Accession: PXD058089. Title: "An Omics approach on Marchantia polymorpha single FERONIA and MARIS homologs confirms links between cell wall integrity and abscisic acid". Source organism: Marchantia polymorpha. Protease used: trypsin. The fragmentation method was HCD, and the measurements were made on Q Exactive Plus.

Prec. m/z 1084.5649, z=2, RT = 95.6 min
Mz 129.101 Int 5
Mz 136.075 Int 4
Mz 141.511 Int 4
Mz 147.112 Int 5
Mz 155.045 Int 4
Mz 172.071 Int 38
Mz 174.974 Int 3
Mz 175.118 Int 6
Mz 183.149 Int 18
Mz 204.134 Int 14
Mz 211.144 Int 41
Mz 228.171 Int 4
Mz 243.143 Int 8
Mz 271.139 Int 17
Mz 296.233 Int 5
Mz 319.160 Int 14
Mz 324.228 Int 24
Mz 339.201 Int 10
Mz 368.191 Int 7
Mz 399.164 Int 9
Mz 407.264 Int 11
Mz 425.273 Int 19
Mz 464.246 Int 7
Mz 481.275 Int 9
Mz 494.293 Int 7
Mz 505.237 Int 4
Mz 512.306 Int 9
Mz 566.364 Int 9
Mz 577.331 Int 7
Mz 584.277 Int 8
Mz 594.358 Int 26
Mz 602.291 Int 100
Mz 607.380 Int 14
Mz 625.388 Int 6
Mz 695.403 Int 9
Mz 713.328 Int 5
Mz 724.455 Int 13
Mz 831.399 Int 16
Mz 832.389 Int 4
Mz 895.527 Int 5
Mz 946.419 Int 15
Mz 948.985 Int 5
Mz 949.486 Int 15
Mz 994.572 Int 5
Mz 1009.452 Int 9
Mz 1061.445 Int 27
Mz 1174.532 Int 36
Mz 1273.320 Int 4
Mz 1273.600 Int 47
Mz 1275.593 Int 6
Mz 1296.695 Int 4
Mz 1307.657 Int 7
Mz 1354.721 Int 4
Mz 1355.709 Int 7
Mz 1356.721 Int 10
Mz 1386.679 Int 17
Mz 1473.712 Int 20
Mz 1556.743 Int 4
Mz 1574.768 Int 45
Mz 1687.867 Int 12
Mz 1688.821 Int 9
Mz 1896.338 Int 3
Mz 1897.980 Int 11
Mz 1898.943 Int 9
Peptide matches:
1. GNVPLITSIVLDDTQPWDGK 0.99
PTMs: none | Error: -0.4 ppm | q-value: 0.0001 | Neutral mass: 2167.115 Da
Fragment annotation:
Mz 129.101 Int 5 y1-H2O+
Mz 136.075 Int 4 none
Mz 141.511 Int 4 none
Mz 147.112 Int 5 y1+
Mz 155.045 Int 4 b2-NH3+
Mz 172.071 Int 38 b2+
Mz 174.974 Int 3 none
Mz 175.118 Int 6 none
Mz 183.149 Int 18 int. PL-CO
Mz 204.134 Int 14 y2+
Mz 211.144 Int 41 int. PL
Mz 228.171 Int 4 none
Mz 243.143 Int 8 a3+
Mz 271.139 Int 17 b3+
Mz 296.233 Int 5 none
Mz 319.160 Int 14 y3+
Mz 324.228 Int 24 int. PLI
Mz 339.201 Int 10 none
Mz 368.191 Int 7 b4+
Mz 399.164 Int 9 int. PWD
Mz 407.264 Int 11 none
Mz 425.273 Int 19 int. PLIT
Mz 464.246 Int 7 b5-NH3+
Mz 481.275 Int 9 b5+
Mz 494.293 Int 7 none
Mz 505.237 Int 4 y4+
Mz 512.306 Int 9 int. PLITS
Mz 566.364 Int 9 a6+
Mz 577.331 Int 7 b6-NH3+
Mz 584.277 Int 8 y5-H2O+
Mz 594.358 Int 26 b6+
Mz 602.291 Int 100 y5+
Mz 607.380 Int 14 none
Mz 625.388 Int 6 int. PLITSI
Mz 695.403 Int 9 b7+
Mz 713.328 Int 5 y6-NH3+
Mz 724.455 Int 13 none
Mz 831.399 Int 16 y7+
Mz 832.389 Int 4 none
Mz 895.527 Int 5 b9+
Mz 946.419 Int 15 y8+
Mz 948.985 Int 5 none
Mz 949.486 Int 15 y17++
Mz 994.572 Int 5 none
Mz 1009.452 Int 9 none
Mz 1061.445 Int 27 y9+
Mz 1174.532 Int 36 y10+
Mz 1273.320 Int 4 none
Mz 1273.600 Int 47 y11+
Mz 1275.593 Int 6 none
Mz 1296.695 Int 4 none
Mz 1307.657 Int 7 none
Mz 1354.721 Int 4 none
Mz 1355.709 Int 7 none
Mz 1356.721 Int 10 none
Mz 1386.679 Int 17 y12+
Mz 1473.712 Int 20 y13+
Mz 1556.743 Int 4 y14-H2O+
Mz 1574.768 Int 45 y14+
Mz 1687.867 Int 12 y15+
Mz 1688.821 Int 9 none
Mz 1896.338 Int 3 none
Mz 1897.980 Int 11 y17+
Mz 1898.943 Int 9 none